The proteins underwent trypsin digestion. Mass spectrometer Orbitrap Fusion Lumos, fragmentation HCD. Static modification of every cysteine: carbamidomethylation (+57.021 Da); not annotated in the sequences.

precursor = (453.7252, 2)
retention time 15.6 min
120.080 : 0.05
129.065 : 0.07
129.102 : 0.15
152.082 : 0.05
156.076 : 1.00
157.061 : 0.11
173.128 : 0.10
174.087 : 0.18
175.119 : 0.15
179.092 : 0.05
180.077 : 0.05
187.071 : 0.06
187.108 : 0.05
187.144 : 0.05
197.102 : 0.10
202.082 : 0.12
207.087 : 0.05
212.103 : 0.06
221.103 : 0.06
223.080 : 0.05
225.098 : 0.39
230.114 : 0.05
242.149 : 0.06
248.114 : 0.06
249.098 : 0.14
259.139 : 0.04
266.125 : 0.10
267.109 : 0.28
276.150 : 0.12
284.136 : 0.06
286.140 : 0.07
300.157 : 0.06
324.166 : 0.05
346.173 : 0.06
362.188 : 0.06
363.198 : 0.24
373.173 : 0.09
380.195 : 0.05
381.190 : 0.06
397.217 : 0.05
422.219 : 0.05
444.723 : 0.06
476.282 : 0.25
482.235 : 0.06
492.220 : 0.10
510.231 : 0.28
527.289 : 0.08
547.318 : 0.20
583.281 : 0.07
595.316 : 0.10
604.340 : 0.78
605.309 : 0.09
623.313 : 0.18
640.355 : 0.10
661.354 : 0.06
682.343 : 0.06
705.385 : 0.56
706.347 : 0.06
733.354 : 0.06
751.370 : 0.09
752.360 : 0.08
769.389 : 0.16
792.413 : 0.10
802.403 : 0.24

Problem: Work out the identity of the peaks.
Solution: 156.076 -> y_1 +H; 284.136 -> y_2 +Q; 397.217 -> y_3 +L; 583.281 -> y_5 +GE; 682.343 -> y_6 +V; 769.389 -> y_7 +S; 225.098 -> b_2 +HS; 324.166 -> b_3 +V; 381.190 -> b_4 +G; 510.231 -> b_5 +E; 623.313 -> b_6 +L; 751.370 -> b_7 +Q; 266.125 -> y_2-H2O; 267.109 -> y_2-NH3; 380.195 -> y_3-NH3; 752.360 -> y_7-NH3; 207.087 -> b_2-H2O; 492.220 -> b_5-H2O; 605.309 -> b_6-H2O; 733.354 -> b_7-H2O; 197.102 -> a_2; 482.235 -> a_5; 595.316 -> a_6; 444.723 -> p-H2O²⁺; 286.140 -> internal VGE; 300.157 -> internal GEL; 373.173 -> internal SVGE

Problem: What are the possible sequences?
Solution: HSVGELQH [high, 99%]

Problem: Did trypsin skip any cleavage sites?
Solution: No, none.